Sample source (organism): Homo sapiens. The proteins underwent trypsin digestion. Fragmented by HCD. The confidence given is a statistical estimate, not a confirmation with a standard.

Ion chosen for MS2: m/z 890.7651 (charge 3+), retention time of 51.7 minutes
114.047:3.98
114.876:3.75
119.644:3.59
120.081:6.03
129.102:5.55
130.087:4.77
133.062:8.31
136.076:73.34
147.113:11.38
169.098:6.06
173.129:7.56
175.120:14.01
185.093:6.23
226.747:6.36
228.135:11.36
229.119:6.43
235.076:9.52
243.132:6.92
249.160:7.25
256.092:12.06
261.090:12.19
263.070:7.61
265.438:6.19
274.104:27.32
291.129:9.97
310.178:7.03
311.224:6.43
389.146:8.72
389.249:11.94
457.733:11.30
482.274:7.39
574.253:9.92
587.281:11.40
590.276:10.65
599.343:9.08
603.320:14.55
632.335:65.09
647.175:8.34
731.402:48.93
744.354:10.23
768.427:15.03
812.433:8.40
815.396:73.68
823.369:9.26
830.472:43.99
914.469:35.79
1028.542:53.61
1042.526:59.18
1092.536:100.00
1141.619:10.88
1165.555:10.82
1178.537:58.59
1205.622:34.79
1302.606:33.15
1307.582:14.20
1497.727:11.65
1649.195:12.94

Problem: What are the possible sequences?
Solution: APPTYDAVVQMEYLDM[+15.9949]VVNETLR
Confidence: 99%

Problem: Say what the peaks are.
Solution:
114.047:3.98 unknown
114.876:3.75 unknown
119.644:3.59 unknown
120.081:6.03 unknown
129.102:5.55 unknown
130.087:4.77 unknown
133.062:8.31 unknown
136.076:73.34 imm Y
147.113:11.38 unknown
169.098:6.06 b2
173.129:7.56 unknown
175.120:14.01 y1
185.093:6.23 unknown
226.747:6.36 unknown
228.135:11.36 internal VQ
229.119:6.43 internal LD
235.076:9.52 internal DM[+15.9949]-CO
243.132:6.92 unknown
249.160:7.25 unknown
256.092:12.06 unknown
261.090:12.19 internal ME
263.070:7.61 internal DM[+15.9949]
265.438:6.19 unknown
274.104:27.32 unknown
291.129:9.97 unknown
310.178:7.03 unknown
311.224:6.43 unknown
389.146:8.72 unknown
389.249:11.94 y3
457.733:11.30 unknown
482.274:7.39 unknown
574.253:9.92 internal PPTYD
587.281:11.40 unknown
590.276:10.65 unknown
599.343:9.08 unknown
603.320:14.55 y10^2+
632.335:65.09 y5
647.175:8.34 unknown
731.402:48.93 y6
744.354:10.23 unknown
768.427:15.03 unknown
812.433:8.40 unknown
815.396:73.68 b8
823.369:9.26 unknown
830.472:43.99 y7
914.469:35.79 b9
1028.542:53.61 y9-CH4SO
1042.526:59.18 b10
1092.536:100.00 y9
1141.619:10.88 y10-CH4SO
1165.555:10.82 unknown
1178.537:58.59 unknown
1205.622:34.79 y10
1302.606:33.15 b12
1307.582:14.20 unknown
1497.727:11.65 y12
1649.195:12.94 unknown

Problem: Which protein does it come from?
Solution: Cytochrome P450 3A5 (CYP3A5, P20815), residues 343 to 365.

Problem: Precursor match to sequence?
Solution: Calculated m/z: 890.7645; error: +0.7 ppm.

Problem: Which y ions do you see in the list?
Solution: y1, y3, y5, y6, y7, y9, y10 and y12.